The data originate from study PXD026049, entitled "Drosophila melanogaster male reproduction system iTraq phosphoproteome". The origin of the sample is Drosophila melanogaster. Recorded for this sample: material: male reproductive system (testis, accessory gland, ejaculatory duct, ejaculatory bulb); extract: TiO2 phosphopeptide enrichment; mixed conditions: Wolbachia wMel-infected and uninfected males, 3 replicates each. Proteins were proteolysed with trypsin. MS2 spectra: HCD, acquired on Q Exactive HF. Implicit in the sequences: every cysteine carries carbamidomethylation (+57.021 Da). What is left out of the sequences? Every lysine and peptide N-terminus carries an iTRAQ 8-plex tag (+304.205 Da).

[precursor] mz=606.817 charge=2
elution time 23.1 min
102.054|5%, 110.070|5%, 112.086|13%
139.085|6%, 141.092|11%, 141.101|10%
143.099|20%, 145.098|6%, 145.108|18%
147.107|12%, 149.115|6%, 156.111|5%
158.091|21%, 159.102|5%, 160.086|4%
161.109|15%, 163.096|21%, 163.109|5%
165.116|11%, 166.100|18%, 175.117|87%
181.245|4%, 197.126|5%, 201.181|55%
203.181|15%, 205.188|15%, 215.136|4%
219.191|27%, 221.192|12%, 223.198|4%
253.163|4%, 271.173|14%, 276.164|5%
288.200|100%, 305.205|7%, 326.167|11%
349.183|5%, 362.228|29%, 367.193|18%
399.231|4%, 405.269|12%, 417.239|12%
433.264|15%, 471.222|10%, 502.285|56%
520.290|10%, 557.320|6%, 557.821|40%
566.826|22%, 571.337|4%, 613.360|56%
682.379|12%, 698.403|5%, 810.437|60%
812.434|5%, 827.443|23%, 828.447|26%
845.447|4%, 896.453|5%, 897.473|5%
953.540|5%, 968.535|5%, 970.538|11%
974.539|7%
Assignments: y1 at 175.12; y2 at 288.20; y3 at 417.24; y5 at 613.36; b1 at 362.23; b2 at 433.26; y1-NH3 at 158.09; y2-NH3 at 271.17; y3-H2O at 399.23; y6-H3PO4 at 682.38; b3-H3PO4 at 502.29; b5-H3PO4 at 698.40; b6-H3PO4 at 827.44; a2 at 405.27; precursor-H3PO4++ at 557.82; int(PV) at 197.13; int(PVE) at 326.17; E immonium at 102.05; R-NH3 immonium at 112.09
Plausible peptides:
* GAS(+79.97)PVEIR (confidence 99%)
Calculated mass: 1211.6218 Da | Matched intensity: 49% | Source protein: 60 kDa heat shock protein homolog 2, mitochondrial (Hsp60C, Q9VMN5) | Position in protein: 134-141 | Residues the ladder does not order: P4-V5